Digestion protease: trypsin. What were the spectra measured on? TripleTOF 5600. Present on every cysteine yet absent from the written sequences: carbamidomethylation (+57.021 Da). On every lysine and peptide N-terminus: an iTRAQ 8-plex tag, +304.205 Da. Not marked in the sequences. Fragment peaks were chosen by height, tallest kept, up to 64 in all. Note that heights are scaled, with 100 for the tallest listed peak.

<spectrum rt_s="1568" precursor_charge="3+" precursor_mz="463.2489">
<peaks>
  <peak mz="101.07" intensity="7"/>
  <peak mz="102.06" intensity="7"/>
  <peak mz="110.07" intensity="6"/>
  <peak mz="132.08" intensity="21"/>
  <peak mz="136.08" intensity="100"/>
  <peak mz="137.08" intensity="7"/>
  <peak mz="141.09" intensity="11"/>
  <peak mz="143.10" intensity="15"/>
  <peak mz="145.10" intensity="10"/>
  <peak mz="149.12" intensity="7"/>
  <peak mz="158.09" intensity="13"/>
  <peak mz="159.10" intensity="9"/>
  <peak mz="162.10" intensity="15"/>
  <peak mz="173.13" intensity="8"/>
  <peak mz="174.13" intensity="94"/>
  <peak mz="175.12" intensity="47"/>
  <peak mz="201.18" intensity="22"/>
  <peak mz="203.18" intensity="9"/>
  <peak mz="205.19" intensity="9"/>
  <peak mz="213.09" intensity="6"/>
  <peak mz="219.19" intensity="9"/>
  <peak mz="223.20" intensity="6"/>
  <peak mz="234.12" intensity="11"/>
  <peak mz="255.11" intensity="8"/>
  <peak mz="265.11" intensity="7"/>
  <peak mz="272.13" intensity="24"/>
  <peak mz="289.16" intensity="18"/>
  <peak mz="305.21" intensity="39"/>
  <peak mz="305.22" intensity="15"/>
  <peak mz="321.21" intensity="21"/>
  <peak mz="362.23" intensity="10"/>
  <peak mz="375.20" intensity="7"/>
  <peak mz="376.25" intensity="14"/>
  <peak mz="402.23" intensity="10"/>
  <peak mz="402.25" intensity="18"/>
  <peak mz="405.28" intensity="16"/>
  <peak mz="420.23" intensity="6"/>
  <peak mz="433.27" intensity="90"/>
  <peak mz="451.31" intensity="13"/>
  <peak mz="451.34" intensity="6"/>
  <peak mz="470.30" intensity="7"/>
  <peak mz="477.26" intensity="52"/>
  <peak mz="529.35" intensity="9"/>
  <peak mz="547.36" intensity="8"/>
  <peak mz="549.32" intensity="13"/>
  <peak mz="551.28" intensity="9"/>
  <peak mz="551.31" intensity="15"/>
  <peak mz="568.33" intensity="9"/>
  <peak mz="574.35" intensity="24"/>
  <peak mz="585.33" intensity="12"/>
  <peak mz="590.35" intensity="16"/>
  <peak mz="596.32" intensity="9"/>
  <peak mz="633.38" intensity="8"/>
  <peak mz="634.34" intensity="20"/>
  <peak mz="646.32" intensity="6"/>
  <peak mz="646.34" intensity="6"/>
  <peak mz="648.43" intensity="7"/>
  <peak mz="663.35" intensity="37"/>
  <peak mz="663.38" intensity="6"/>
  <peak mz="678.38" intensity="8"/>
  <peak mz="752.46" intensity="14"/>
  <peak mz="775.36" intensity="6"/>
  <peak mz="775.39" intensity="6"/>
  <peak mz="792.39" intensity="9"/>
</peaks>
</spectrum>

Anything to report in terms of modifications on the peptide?
Modifications to report: none.

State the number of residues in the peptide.
8 residues.

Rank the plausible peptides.
QYENFINR
Posterior probability: 90%

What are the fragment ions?
E immonium (102.06) | Y immonium (136.08) | Y immonium isotope (137.08) | y1-NH3 (158.09) | y1 (175.12) | y2-NH3 (272.13) | y2 (289.16) | tag ion (305.21) | int NFI (375.20) | y3 (402.25) | a1 (405.28) | b1 (433.27) | y4 (549.32) | a2 (568.33) | b2 (596.32) | y5-NH3 (646.32) | y5 (663.35) | y6-NH3 (775.36) | y6 (792.39)

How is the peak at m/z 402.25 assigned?
Ion: y3. m/z: 402.25. Corresponds to the last 3 residues (INR), charge 1+.

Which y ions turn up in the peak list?
y1, y2, y3, y4, y5 and y6.